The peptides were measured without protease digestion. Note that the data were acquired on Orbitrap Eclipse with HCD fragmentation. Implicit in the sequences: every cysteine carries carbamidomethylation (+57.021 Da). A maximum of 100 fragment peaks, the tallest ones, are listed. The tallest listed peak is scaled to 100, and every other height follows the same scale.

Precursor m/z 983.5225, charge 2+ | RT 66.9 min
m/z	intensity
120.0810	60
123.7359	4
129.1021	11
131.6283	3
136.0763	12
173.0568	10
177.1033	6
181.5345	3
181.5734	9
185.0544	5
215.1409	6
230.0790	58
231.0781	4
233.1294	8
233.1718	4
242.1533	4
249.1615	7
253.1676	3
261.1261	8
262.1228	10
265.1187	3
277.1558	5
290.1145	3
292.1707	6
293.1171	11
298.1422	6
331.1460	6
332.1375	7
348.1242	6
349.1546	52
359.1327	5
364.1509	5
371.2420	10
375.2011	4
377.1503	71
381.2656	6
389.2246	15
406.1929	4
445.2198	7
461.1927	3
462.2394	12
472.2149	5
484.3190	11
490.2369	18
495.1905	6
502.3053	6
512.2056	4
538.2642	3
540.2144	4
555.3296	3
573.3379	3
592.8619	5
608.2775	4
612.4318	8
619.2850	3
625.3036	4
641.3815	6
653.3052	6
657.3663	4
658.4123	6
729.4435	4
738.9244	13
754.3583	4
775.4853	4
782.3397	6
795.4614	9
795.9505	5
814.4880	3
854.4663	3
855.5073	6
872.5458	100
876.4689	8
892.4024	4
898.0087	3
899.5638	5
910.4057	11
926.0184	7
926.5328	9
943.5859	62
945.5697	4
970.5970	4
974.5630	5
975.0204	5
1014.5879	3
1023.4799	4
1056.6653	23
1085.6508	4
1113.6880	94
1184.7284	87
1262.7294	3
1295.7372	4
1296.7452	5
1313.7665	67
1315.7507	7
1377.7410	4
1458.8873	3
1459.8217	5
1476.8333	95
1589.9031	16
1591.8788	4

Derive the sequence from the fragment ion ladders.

Precursor: m/z 983.5225; charge: 2+; neutral mass: 1965.030 Da.

We read the y series from the C-terminus, starting from water plus a proton (19.018):
y2 215.1409: +196.1231 = a gap, perhaps P + V
y3 371.2420: +156.1011 = R
y4 484.3190: +113.0770 = L/I
y5 612.4318: +128.1128 = K
y6 775.4853: +163.0535 = Y
y7 872.5458: +97.0605 = P
y8 943.5859: +71.0401 = A
y9 1056.6653: +113.0794 = L/I
y10 1113.6880: +57.0227 = G
y11 1184.7284: +71.0404 = A
y12 1313.7665: +129.0381 = E
y13 1476.8333: +163.0668 = Y
y14 1589.9031: +113.0698 = L/I
Whole peptide (MH+) minus the last y ion: 376.13 = a gap that this step does not resolve

b ions: N-terminus first, starting mass one proton (1.007):
b2 173.0568: +172.0495 = a gap, perhaps D + G
b3 230.0790: +57.0222 = G
b4 377.1503: +147.0713 = F
b5 490.2369: +113.0866 = L/I
b6 653.3052: +163.0683 = Y
b7 782.3397: +129.0345 = E
b? 910.4057: +128.0660 = a gap, perhaps Q, or A + G
b? 1023.4799: +113.0742 = L/I

Together the steps give [172.0495 Da]GFLYEAGLAPYKLR[196.1231 Da], with each open stretch written as its mass. L = Leu or Ile.

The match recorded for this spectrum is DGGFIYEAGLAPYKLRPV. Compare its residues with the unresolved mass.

172.0495 = DG (calculated 172.048)
196.1231 = PV (calculated 196.121)
The whole peptide comes to 1965.036 Da, against 1965.030 measured.

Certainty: 0.99
Explained peaks: 872.5458 [y7+], 1476.8333 [y13+], 1113.6880 [y10+], 1184.7284 [y11+], 377.1503 [b4+], 1313.7665 [y12+], 943.5859 [y8+], 120.0810 [Imm-F], 230.0790 [b3+], 349.1546 [a4+], 1056.6653 [y9+], 490.2369 [b5+], 1589.9031 [y14+], 389.2246 [internal PYK], 738.9244 [y13++], 136.0763 [Imm-Y], 462.2394 [a5+], 293.1171 [internal YE], 484.3190 [y4+], 910.4057 [b9+], 371.2420 [y3+], 173.0568 [b2+], 262.1228 [internal GGF], 795.4614 [y14++], 876.4689 [b16++], 612.4318 [y5+], 261.1261 [internal PY], 233.1294 [internal PY-CO], 926.0184 [y17++], 249.1615 [internal IY-CO], 782.3397 [b7+], 658.4123 [internal PYKLR], 292.1707 [internal YK], 215.1409 [y2+], 855.5073 [y7-NH3+], 653.3052 [b6+], 502.3053 [internal PYKL], 1459.8217 [y13-NH3+], 975.0204 [prec-NH3++], 1296.7452 [y12-NH3+], 364.1509 [internal YEA], 592.8619 [y11++], 472.2149 [b5-H2O+], 277.1558 [internal IY], 359.1327 [b4-H2O+], 1295.7372 [y12-H2O+], 242.1533 [internal AGL], 1023.4799 [b10+], 892.4024 [b9-H2O+], 625.3036 [a6+], 775.4853 [y6+], 265.1187 [internal YE-CO]